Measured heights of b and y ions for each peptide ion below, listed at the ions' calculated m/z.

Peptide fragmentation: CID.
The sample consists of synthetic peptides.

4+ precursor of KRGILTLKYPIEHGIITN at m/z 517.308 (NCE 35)
(152.441 1%) = b4+++
(234.108 100%) = y2
(261.513 1%) = b7+++
(284.700 8%) = b5++
(285.203 1%) = b2
(304.211 2%) = b8+++
(335.224 4%) = b6++
(342.225 1%) = b3
(347.193 16%) = y3
(390.917 4%) = b10+++
(391.766 7%) = b7++
(392.203 7%) = y7++
(428.611 13%) = b11+++
(428.903 13%) = y11+++
(455.813 20%) = b8++
(460.277 3%) = y4
(466.598 1%) = y12+++
(471.626 7%) = b12+++
(497.272 11%) = y9++
(500.280 5%) = y13+++
(517.298 1%) = y5
(517.312 1%) = b13+++
(537.345 22%) = b9++
(568.393 42%) = b5
(574.014 8%) = b15+++
(578.803 2%) = y10++
(585.872 3%) = b10++
(594.677 1%) = y16+++
(642.414 10%) = b11++
(654.357 1%) = y6
(669.441 4%) = b6
(706.935 7%) = b12++
(749.917 6%) = y13++
(775.464 9%) = b13++
(782.525 5%) = b7
(783.400 5%) = y7
(803.975 4%) = b14++
(860.517 19%) = b15++
(863.001 1%) = y15++
(910.620 3%) = b8
(1073.683 1%) = b9

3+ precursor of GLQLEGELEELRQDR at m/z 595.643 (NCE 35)
(171.113 1%) = b2
(175.119 1%) = y1
(287.656 1%) = y4++
(299.171 13%) = b3
(344.198 1%) = y5++
(408.720 3%) = y6++
(412.255 7%) = b4
(418.204 1%) = y3
(473.241 6%) = y7++
(529.783 7%) = y8++
(541.298 16%) = b5
(574.306 1%) = y4
(622.815 64%) = y10++
(684.362 1%) = b12++
(687.336 41%) = y11++
(687.390 41%) = y5
(727.362 1%) = b7
(743.878 100%) = y12++
(748.391 1%) = b13++
(805.905 1%) = b14++
(807.908 63%) = y13++
(840.446 2%) = b8
(864.450 1%) = y14++
(945.475 1%) = y7
(969.489 1%) = b9
(1098.531 1%) = b10
(1211.615 1%) = b11

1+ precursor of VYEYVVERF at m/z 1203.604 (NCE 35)
(392.182 14%) = b3
(451.230 2%) = y3
(550.298 3%) = y4
(555.245 14%) = b4
(649.367 4%) = y5
(654.313 23%) = b5
(753.382 8%) = b6
(812.430 100%) = y6
(882.424 4%) = b7
(941.473 9%) = y7
(1038.526 45%) = b8
(1104.536 2%) = y8

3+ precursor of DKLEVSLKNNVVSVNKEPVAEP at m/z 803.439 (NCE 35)
(244.129 1%) = b2
(245.113 1%) = y2
(293.166 1%) = b5++
(316.150 1%) = y3
(357.213 1%) = b3
(385.208 1%) = y7++
(393.224 1%) = b7++
(415.219 1%) = y4
(442.230 1%) = y8++
(457.271 1%) = b8++
(486.256 1%) = b4
(491.764 1%) = y9++
(512.271 3%) = y5
(514.293 1%) = b9++
(535.280 1%) = y10++
(571.314 1%) = b10++
(585.324 4%) = b5
(620.848 4%) = b11++
(634.348 1%) = y12++
(641.314 1%) = y6
(670.383 13%) = b12++
(672.356 2%) = b6
(691.370 1%) = y13++
(713.899 3%) = b13++
(748.391 1%) = y14++
(763.433 9%) = b14++
(769.409 4%) = y7
(785.440 9%) = b7
(812.439 1%) = y15++
(820.454 3%) = b15++
(883.452 6%) = y8
(884.502 5%) = b16++
(912.497 2%) = y17++
(913.535 1%) = b8
(949.023 13%) = b17++
(962.031 1%) = y18++
(982.520 2%) = y9
(997.549 1%) = b18++
(1026.552 2%) = y19++
(1027.578 1%) = b9
(1047.084 21%) = b19++
(1069.552 7%) = y10
(1082.602 32%) = b20++
(1083.094 32%) = y20++
(1141.621 1%) = b10
(1147.124 100%) = b21++
(1147.142 100%) = y21++
(1168.621 4%) = y11
(1240.690 1%) = b11
(1267.689 1%) = y12
(1339.758 1%) = b12
(1381.732 1%) = y13
(1426.790 1%) = b13
(1525.858 1%) = b14
(1639.901 1%) = b15

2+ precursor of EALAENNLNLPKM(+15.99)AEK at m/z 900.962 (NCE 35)
(276.155 1%) = y2
(314.171 3%) = b3
(347.193 5%) = y3
(385.208 2%) = b4
(473.755 1%) = y8++
(494.228 10%) = y4
(514.251 3%) = b5
(530.297 1%) = y9++
(587.318 1%) = y10++
(622.323 5%) = y5
(628.294 3%) = b6
(644.340 9%) = y11++
(654.351 2%) = b12++
(708.861 11%) = y12++
(719.376 100%) = y6
(727.869 3%) = b13++
(742.337 5%) = b7
(744.380 22%) = y13++
(763.388 1%) = b14++
(800.922 23%) = y14++
(827.909 9%) = b15++
(832.460 26%) = y7
(836.440 16%) = y15++
(855.421 12%) = b8
(946.503 28%) = y8
(969.464 7%) = b9
(1059.587 11%) = y9
(1082.548 35%) = b10
(1173.630 13%) = y10
(1179.600 1%) = b11
(1287.673 20%) = y11
(1307.695 3%) = b12
(1416.715 13%) = y12
(1454.731 5%) = b13
(1487.752 4%) = y13
(1525.768 3%) = b14
(1600.836 1%) = y14
(1654.811 6%) = b15

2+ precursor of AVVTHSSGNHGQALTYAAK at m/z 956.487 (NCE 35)
(289.187 11%) = y3
(371.229 2%) = b4
(427.212 2%) = b9++
(452.250 42%) = y4
(495.741 3%) = b10++
(508.288 14%) = b5
(524.252 1%) = b11++
(530.283 1%) = y10++
(553.298 45%) = y5
(587.304 1%) = y11++
(588.281 32%) = b12++
(595.320 42%) = b6
(666.382 40%) = y6
(680.342 12%) = b14++
(682.352 22%) = b7
(702.847 13%) = y14++
(730.866 22%) = b15++
(737.419 26%) = y7
(739.373 7%) = b8
(771.376 72%) = y15++
(812.397 33%) = b16++
(821.900 88%) = y16++
(847.916 88%) = b17++
(853.416 28%) = b9
(865.478 29%) = y8
(871.434 79%) = y17++
(883.434 100%) = b18++
(922.499 57%) = y9
(990.475 28%) = b10
(1047.497 14%) = b11
(1059.558 46%) = y10
(1173.601 18%) = y11
(1175.555 21%) = b12
(1230.623 41%) = y12
(1246.592 29%) = b13
(1317.655 79%) = y13
(1359.676 35%) = b14
(1404.687 84%) = y14
(1460.724 9%) = b15
(1541.745 21%) = y15
(1623.787 11%) = b16
(1642.793 14%) = y16
(1694.824 10%) = b17
(1765.862 6%) = b18